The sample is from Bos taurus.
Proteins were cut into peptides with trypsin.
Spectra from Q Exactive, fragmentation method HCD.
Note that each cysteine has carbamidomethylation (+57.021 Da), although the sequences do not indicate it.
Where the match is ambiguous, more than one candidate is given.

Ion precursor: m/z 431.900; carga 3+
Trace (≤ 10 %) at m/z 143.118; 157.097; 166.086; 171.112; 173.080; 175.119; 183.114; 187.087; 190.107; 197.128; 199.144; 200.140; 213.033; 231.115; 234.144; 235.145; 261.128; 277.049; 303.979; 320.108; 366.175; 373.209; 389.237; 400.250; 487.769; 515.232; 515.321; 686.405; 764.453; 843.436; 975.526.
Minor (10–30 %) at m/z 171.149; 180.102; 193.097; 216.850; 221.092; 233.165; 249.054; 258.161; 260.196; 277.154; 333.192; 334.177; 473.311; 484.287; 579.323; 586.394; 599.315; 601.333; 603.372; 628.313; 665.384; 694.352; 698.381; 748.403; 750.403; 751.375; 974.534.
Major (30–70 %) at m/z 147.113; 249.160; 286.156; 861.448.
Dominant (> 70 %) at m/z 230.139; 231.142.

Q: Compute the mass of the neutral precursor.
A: M = (m/z − 1.00728) × 3 = 1292.678 Da.

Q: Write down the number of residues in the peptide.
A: 11 residues in total.

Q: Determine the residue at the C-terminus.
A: Lysine, written K.

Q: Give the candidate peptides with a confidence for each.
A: VGYIYVDHLSK [almost certain, 99%]

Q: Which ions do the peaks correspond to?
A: y1 = 147.113; b2 = 157.097; y2 = 234.144; y4 = 484.287; y8++ = 487.769; y5 = 599.315; y6 = 698.381; y7-H2O = 843.436; y7 = 861.448; y8 = 974.534

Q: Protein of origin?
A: Integrin subunit alpha 4 (ITGA4, F1MEF6), residues 713 to 723.

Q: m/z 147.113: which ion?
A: m/z: 147.113 | Ion: y1 | Description: the last residue (K), charge 1+

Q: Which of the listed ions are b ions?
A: b2.

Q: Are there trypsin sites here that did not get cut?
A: No missed sites.